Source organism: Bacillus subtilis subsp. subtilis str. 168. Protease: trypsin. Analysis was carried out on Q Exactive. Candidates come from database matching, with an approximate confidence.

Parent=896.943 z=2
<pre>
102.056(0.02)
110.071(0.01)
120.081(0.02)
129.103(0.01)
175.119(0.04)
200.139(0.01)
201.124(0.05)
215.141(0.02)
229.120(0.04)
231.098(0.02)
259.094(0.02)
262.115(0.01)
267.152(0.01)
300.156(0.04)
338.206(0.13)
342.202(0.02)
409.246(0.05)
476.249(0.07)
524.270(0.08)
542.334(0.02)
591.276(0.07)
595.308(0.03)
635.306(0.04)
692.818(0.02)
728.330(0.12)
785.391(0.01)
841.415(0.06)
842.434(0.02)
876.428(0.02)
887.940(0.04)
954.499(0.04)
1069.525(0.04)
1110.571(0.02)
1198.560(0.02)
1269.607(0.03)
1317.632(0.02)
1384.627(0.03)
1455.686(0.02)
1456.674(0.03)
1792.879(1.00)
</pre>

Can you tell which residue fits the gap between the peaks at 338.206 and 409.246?
Observed difference: 71.040. Matching residue: alanine (A). Residue mass: 71.037.

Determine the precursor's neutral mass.
From (m/z − 1.00728) × 2 we get 1791.871 Da.

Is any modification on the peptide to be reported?
Yes. On the peptide: cyclisation to pyroglutamate on the N-terminus.

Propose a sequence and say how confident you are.
* (pyro)-QLLADAEDLLHDTAER: 0.99

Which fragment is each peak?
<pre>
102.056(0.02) [imm(E)]
110.071(0.01) [imm(H)]
120.081(0.02) [unassigned]
129.103(0.01) [unassigned]
175.119(0.04) [y1]
200.139(0.01) [unassigned]
201.124(0.05) [int(DL-CO)]
215.141(0.02) [unassigned]
229.120(0.04) [int(DL)]
231.098(0.02) [unassigned]
259.094(0.02) [unassigned]
262.115(0.01) [unassigned]
267.152(0.01) [unassigned]
300.156(0.04) [int(LAD)]
338.206(0.13) [b3]
342.202(0.02) [int(DLL)]
409.246(0.05) [b4]
476.249(0.07) [y4]
524.270(0.08) [b5]
542.334(0.02) [unassigned]
591.276(0.07) [y5]
595.308(0.03) [b6]
635.306(0.04) [y11++]
692.818(0.02) [y12++]
728.330(0.12) [y6]
785.391(0.01) [unassigned]
841.415(0.06) [y7]
842.434(0.02) [unassigned]
876.428(0.02) [unassigned]
887.940(0.04) [parent-H2O++]
954.499(0.04) [y8]
1069.525(0.04) [y9]
1110.571(0.02) [unassigned]
1198.560(0.02) [y10]
1269.607(0.03) [y11]
1317.632(0.02) [b12]
1384.627(0.03) [y12]
1455.686(0.02) [y13]
1456.674(0.03) [unassigned]
1792.879(1.00) [parent]
</pre>

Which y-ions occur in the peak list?
y1, y4, y5, y6, y7, y8, y9, y10, y11, y12 and y13.

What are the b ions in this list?
b3, b4, b5, b6 and b12.

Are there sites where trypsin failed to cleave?
Zero missed sites.